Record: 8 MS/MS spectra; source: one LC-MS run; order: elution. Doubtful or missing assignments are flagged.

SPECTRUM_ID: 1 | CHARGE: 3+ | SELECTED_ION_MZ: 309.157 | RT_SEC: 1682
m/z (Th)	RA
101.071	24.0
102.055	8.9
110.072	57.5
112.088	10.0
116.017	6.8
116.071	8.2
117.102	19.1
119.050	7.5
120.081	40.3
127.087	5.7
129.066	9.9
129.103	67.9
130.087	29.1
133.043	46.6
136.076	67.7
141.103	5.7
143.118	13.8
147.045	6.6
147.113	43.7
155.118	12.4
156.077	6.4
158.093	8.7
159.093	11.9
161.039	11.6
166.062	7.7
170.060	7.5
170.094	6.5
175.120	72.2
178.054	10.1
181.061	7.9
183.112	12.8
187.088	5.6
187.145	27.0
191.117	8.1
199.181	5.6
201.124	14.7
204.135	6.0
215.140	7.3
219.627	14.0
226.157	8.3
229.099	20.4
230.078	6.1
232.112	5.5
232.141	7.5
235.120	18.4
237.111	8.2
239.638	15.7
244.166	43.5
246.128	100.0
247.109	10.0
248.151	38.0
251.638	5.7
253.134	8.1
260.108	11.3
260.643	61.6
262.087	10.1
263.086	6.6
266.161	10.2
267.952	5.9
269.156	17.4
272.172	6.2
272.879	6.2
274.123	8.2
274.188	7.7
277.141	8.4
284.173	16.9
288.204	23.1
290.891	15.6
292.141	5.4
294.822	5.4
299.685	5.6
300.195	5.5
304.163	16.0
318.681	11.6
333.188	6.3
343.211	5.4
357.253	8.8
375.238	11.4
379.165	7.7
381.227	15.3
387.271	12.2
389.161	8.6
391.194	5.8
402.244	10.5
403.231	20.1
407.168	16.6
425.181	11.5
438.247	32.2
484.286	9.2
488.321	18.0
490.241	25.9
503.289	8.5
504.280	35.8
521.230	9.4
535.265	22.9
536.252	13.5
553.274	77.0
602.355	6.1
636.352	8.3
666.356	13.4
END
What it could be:
1. VC(+57.02)LN(+0.98)GPHK: firm
Calculated mass: 924.4487 Da | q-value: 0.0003 | Measured neutral mass: 924.449 Da | Order not fixed by the main ion series: V1-C2
Peak annotations: 110.07 imm H | 129.10 y1-H2O | 130.09 y1-NH3 | 133.04 imm C(cam) | 147.11 y1 | 191.12 y3(2+) | 219.63 y4(2+) | 232.11 a2 | 260.11 b2 | 266.16 y2-H2O | 277.14 y5(2+) | 284.17 y2 | 292.14 internal GPH | 381.23 y3 | 407.17 internal N(+0.98)GPH | 438.25 y4 | 536.25 y5-NH3 | 553.27 y5 | 666.36 y6

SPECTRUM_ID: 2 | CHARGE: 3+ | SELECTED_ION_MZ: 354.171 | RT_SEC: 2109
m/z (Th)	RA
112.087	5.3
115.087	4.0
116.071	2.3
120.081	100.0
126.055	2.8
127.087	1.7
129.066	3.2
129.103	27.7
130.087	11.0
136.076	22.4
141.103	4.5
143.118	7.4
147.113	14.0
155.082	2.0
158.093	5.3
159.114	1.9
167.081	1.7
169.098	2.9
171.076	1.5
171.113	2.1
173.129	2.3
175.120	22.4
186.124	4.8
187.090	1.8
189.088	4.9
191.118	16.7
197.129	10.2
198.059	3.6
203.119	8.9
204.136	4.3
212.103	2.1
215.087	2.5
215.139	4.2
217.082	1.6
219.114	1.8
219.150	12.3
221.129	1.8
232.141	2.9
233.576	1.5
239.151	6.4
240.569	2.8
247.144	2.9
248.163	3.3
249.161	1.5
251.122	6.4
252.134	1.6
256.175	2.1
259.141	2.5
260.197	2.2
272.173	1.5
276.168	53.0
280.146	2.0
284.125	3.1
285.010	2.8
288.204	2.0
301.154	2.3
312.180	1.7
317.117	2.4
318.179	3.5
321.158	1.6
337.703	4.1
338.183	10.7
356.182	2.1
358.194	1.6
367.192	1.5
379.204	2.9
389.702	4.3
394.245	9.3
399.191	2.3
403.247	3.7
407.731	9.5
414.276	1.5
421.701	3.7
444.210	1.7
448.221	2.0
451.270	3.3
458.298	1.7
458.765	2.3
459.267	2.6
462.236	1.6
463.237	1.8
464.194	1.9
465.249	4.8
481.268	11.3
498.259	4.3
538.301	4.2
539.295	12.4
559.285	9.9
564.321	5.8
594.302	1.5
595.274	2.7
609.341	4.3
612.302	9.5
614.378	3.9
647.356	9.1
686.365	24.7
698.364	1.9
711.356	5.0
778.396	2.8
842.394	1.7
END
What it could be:
1. AFMM(+15.99)K(+57.02)MTK: fair
Measured neutral mass: 1059.491 Da
Peak annotations: 116.07 y2-NH3(2+) | 120.08 imm F | 129.10 y1-H2O | 130.09 y1-NH3 | 147.11 y1 | 191.12 a2 | 219.11 b2 | 248.16 y2 | 356.18 y5(2+) | 379.20 y3 | 389.70 y6-CH4SO(2+) | 421.70 y6(2+) | 564.32 y4 | 647.36 y5-CH4SO | 711.36 y5 | 778.40 y6-CH4SO | 842.39 y6

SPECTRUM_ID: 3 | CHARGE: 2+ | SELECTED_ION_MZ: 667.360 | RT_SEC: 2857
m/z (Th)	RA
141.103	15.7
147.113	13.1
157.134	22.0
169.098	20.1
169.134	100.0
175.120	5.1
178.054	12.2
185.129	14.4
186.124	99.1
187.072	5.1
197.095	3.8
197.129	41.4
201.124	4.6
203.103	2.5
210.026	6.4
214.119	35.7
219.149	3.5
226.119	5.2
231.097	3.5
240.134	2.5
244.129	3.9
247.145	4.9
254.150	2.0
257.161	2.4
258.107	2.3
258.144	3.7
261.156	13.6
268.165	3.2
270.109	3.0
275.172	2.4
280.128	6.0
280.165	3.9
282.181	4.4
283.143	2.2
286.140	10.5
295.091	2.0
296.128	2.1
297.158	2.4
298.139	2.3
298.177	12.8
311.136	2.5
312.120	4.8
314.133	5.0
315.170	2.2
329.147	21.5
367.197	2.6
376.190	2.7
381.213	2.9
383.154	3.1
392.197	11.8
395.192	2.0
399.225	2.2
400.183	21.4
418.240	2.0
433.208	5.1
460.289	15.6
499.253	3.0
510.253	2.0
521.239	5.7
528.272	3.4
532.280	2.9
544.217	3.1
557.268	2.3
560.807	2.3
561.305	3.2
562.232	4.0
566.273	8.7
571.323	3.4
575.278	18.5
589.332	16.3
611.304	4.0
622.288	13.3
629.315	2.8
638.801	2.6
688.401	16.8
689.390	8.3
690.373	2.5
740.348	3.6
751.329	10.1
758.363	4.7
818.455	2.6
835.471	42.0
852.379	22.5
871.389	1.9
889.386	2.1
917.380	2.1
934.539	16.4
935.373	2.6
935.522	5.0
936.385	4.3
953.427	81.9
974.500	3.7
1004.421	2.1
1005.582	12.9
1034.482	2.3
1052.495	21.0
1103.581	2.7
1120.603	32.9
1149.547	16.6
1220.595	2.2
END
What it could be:
1. NVDAVFVEK(+57.02)QK: fair
Measured neutral mass: 1332.705 Da
Peak annotations: 147.11 y1 | 186.12 a2 | 197.10 b2-NH3 | 214.12 b2 | 257.16 y2-H2O | 258.14 y2-NH3 | 275.17 y2 | 286.14 internal VDA | 311.14 b3-H2O | 312.12 b3-NH3 | 329.15 b3 | 376.19 internal FVE | 383.15 b4-NH3 | 400.18 b4 | 418.24 y6(2+) | 433.21 internal DAVF | 460.29 y3 | 499.25 b5 | 560.81 y9(2+) | 561.31 internal FVEK(+57.02) | 571.32 y4-H2O | 589.33 y4 | 688.40 y5 | 835.47 y6 | 934.54 y7 | 1005.58 y8 | 1103.58 y9-NH3 | 1120.60 y9

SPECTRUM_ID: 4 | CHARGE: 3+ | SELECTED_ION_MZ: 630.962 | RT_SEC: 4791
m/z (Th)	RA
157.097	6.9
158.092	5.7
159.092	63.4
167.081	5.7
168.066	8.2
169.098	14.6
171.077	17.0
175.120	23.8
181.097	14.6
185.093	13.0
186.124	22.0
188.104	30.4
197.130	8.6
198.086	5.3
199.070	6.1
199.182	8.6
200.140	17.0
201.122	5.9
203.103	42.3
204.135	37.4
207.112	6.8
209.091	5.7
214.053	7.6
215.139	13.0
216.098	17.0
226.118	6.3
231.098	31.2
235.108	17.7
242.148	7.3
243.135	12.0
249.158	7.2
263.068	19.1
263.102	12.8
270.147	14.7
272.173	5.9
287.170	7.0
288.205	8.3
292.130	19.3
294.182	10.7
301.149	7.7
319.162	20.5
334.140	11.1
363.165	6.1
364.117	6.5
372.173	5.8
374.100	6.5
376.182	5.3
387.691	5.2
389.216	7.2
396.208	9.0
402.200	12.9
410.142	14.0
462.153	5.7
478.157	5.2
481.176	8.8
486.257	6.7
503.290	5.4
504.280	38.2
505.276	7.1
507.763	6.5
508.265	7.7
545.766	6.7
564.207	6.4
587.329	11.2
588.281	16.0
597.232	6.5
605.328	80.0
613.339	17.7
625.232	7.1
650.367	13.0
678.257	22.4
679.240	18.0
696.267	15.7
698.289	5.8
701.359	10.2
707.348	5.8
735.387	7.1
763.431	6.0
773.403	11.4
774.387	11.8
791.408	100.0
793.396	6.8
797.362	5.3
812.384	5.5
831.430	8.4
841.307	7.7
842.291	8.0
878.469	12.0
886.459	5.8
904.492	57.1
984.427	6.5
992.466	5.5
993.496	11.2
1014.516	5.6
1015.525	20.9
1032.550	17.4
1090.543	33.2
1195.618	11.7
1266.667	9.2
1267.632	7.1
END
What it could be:
1. NTM(+15.99)DFAYQLWTK(+57.02)DGK: fair
Measured neutral mass: 1889.864 Da
Peak annotations: 159.09 imm W | 186.12 y2-H2O | 188.10 a2 | 198.09 b2-H2O | 199.07 b2-NH3 | 204.14 y2 | 207.11 internal AY-CO | 216.10 b2 | 235.11 internal AY | 263.10 internal DF | 292.13 internal YQ | 301.15 y3-H2O | 319.16 y3 | 334.14 internal DFA | 363.17 internal AYQ | 364.12 internal TM(+15.99)D | 387.69 y6-NH3(2+) | 396.21 y6(2+) | 402.20 internal TK(+57.02)D | 410.14 internal M(+15.99)DF | 478.16 b4 | 481.18 internal M(+15.99)DFA | 504.28 y4 | 508.27 y8-NH3(2+) | 588.28 internal WTK(+57.02)D | 597.23 a5 | 605.33 y5 | 625.23 b5 | 678.26 b6-H2O | 679.24 b6-NH3 | 696.27 b6 | 773.40 y6-H2O | 774.39 y6-NH3 | 791.41 y6 | 904.49 y7 | 1015.53 y8-NH3 | 1032.55 y8 | 1195.62 y9

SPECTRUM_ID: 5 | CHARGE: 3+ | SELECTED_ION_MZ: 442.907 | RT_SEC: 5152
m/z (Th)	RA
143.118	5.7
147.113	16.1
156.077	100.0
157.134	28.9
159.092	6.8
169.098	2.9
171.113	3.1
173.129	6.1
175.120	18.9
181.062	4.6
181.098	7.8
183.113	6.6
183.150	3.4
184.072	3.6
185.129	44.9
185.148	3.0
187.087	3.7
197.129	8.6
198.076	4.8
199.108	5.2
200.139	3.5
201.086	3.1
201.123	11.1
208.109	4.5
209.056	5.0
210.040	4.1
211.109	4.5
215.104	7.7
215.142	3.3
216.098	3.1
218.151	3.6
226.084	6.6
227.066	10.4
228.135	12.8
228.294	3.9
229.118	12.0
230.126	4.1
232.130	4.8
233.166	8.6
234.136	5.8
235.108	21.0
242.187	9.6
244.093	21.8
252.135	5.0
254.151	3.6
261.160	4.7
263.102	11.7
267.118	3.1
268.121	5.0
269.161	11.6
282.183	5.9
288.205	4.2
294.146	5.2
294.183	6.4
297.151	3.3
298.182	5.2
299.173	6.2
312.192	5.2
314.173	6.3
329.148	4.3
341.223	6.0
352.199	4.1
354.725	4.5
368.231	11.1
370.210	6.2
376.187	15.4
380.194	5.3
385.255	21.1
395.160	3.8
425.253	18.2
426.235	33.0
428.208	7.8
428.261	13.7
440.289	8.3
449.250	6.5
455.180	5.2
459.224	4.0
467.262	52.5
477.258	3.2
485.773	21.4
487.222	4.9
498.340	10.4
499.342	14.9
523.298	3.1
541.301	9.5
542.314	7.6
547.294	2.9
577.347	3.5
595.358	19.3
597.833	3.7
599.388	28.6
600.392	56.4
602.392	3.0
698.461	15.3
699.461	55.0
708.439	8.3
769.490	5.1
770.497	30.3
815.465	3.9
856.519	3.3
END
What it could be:
1. DQLDFLKPTIH: firm
Calculated mass: 1325.6980 Da | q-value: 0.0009 | Measured neutral mass: 1325.699 Da | Order not fixed by the main ion series: D1-Q2
Peak annotations: 156.08 y1 | 216.10 a2 | 226.08 b2-H2O | 227.07 b2-NH3 | 234.14 y4(2+) | 244.09 b2 | 269.16 y2 | 294.18 internal PTI-H2O | 298.18 y5(2+) | 312.19 internal PTI | 352.20 y3-H2O | 354.73 y6(2+) | 370.21 y3 | 376.19 internal LDF | 428.26 y7(2+) | 440.29 internal LKPT | 449.25 y4-H2O | 455.18 b4-NH3 | 467.26 y4 | 477.26 y8-NH3(2+) | 485.77 y8(2+) | 542.31 y9(2+) | 577.35 y5-H2O | 595.36 y5 | 597.83 y10-NH3(2+) | 708.44 y6

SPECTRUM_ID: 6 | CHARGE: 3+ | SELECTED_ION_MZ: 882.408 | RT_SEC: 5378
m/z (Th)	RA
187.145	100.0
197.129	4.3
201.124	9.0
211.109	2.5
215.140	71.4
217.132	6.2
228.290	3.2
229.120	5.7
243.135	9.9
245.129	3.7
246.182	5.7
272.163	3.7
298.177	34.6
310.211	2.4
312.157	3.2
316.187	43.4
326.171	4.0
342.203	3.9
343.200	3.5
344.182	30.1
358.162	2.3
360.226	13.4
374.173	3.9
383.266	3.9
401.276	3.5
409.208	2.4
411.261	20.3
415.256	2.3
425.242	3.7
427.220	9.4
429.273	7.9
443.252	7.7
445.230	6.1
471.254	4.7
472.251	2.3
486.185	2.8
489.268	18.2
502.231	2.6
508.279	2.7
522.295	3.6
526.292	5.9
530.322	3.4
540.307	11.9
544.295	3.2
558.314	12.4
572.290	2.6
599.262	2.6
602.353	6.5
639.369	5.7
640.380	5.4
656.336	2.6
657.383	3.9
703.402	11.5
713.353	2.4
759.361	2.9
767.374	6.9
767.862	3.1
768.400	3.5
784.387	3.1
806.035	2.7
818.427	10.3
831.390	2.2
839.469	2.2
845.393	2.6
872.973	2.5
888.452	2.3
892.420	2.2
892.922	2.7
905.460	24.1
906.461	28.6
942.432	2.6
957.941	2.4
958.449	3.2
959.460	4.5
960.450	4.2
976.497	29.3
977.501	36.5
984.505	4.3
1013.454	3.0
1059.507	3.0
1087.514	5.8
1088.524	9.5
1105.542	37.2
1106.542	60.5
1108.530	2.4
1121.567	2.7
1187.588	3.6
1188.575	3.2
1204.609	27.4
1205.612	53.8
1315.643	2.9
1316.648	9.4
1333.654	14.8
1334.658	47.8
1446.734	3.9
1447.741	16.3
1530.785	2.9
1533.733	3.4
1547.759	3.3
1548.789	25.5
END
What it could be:
1. DIPFEQMSYPDEAHSLAGVNMHR picked at isotope +1: fair
Measured neutral mass: 2644.202 Da (M+1 peak)
Peak annotations: 201.12 a2 | 211.11 b2-H2O | 229.12 b2 | 298.18 a3 | 326.17 b3 | 656.34 y5 | 713.35 y6 | 767.37 y14(2+) | 784.39 y7 | 806.04 y21(3+) | 892.42 y16(2+) | 892.92 y16(2+)+i | 957.94 y17(2+) | 958.45 y17(2+)+i | 984.51 y9 | 1013.45 y18-NH3(2+) | 1121.57 y10 | 1533.73 y14

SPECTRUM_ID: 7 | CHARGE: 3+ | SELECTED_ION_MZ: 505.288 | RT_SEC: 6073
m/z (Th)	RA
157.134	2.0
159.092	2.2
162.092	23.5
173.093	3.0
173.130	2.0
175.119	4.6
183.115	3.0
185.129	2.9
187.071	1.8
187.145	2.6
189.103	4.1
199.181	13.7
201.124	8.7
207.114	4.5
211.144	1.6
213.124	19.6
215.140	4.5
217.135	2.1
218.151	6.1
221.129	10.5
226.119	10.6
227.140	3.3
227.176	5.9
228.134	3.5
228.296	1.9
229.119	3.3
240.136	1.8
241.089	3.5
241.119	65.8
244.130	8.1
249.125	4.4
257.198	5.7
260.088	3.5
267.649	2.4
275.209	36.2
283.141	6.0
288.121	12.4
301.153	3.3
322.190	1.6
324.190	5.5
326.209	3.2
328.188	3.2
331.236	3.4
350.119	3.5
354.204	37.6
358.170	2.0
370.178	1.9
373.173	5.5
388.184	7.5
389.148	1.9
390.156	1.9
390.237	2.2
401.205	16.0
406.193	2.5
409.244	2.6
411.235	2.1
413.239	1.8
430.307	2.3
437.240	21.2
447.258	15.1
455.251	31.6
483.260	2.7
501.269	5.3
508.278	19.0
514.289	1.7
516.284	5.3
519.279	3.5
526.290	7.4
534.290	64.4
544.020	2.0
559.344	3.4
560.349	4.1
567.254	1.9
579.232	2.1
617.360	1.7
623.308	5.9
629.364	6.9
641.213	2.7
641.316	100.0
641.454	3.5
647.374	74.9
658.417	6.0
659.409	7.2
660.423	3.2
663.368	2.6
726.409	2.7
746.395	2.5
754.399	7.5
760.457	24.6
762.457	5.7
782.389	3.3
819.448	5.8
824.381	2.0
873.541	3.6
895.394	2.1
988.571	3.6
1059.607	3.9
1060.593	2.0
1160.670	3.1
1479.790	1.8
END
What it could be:
1. (+26.02)-VDITADIILSGDKK: good
Calculated mass: 1512.8399 Da | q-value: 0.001 | Measured neutral mass: 1512.842 Da | Order not fixed by the main ion series: V1-D2
Peak annotations: 173.09 internal TA | 173.13 internal LS-CO | 183.12 internal LS-H2O | 187.07 internal AD | 187.15 internal IT-CO | 199.18 internal II-CO | 201.12 internal LS | 213.12 a2 | 215.14 internal IT | 227.18 internal II | 229.12 internal DI | 241.12 b2 | 244.13 internal DK | 257.20 y2-H2O | 260.09 internal SGD | 267.65 y5(2+) | 275.21 y2 | 288.12 internal TAD | 301.15 internal GDK | 324.19 y6(2+) | 326.21 a3 | 354.20 b3 | 373.17 internal LSGD | 388.18 internal SGDK | 390.24 y3 | 401.21 internal DITA | 413.24 internal ADII | 437.24 b4-H2O | 447.26 y4 | 455.25 b4 | 508.28 b5-H2O | 516.28 y5-H2O | 526.29 b5 | 534.29 y5 | 623.31 b6-H2O | 629.36 y6-H2O | 641.32 b6 | 647.37 y6 | 726.41 a7 | 754.40 b7 | 760.46 y7 | 873.54 y8 | 988.57 y9 | 1059.61 y10

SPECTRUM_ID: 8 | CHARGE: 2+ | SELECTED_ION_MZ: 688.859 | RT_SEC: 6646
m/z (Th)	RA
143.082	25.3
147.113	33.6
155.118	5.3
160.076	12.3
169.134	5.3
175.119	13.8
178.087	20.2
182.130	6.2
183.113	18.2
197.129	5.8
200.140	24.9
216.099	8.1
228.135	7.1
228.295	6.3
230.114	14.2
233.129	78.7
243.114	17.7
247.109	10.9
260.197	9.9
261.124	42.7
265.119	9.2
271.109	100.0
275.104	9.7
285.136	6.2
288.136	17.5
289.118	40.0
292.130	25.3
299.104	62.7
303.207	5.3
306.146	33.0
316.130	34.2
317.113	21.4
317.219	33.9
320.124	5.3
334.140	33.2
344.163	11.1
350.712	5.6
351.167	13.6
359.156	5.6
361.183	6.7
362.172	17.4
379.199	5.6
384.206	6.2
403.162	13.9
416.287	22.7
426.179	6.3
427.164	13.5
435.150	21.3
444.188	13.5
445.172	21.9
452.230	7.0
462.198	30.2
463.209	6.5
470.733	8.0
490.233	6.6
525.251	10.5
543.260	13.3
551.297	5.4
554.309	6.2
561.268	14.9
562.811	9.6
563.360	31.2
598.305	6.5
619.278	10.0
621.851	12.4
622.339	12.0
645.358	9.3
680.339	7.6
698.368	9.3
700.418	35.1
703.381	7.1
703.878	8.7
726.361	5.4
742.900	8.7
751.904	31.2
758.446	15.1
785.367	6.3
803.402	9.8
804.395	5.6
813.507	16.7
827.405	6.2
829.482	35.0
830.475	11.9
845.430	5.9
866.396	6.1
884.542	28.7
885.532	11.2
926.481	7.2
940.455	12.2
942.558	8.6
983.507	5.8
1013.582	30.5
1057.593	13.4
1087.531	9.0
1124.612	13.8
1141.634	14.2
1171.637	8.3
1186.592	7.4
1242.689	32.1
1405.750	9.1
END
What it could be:
1. (+42.01)-YNDIALLELDR: tentative
Measured neutral mass: 1375.703 Da
Peak annotations: 175.12 y1 | 178.09 a1 | 292.13 a2 | 320.12 b2 | 435.15 b3 | 619.28 b5 | 645.36 y5 | 680.34 precursor-NH3(2+) | 758.45 y6 | 829.48 y7 | 845.43 b7 | 942.56 y8 | 1057.59 y9 | 1171.64 y10

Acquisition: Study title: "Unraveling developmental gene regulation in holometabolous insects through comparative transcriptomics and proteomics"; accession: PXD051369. Sampled organism(s): Bombyx mori. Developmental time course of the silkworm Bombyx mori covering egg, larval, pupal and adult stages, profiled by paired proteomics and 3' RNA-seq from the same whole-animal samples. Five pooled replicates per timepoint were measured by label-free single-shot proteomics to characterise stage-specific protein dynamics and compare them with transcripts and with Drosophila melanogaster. Sample conditions: material: whole animal; time: pupa, day 3 post-pupation; stage: pupa. The proteins were cleaved with trypsin. For these measurements the instrument was Orbitrap Exploris 480 and fragmentation was done by HCD.